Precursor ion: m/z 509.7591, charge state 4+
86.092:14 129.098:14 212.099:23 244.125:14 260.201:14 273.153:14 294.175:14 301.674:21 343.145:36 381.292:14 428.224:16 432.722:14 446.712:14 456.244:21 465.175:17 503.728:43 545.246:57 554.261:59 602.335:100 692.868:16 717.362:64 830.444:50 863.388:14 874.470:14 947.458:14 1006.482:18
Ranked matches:
1) GNIFHHDANTVIDPNMIK - good, 90%
Modified residues: none; Theoretical neutral mass: 2034.9945 Da; Precursor error: +6.3 ppm; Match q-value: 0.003
Assignments: [(260.20, "y2"), (301.67, "y5^2"), (343.15, "internal-PNM"), (446.71, "b8^2"), (503.73, "b9^2"), (545.25, "b10-H2O^2"), (554.26, "b10^2"), (602.34, "y5"), (717.36, "y6"), (830.44, "y7")]

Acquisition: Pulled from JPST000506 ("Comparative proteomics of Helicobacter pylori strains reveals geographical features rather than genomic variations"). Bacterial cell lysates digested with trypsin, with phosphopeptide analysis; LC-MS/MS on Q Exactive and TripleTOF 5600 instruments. Sample conditions: organism: Helicobacter pylori. The peptides come from proteins digested with trypsin.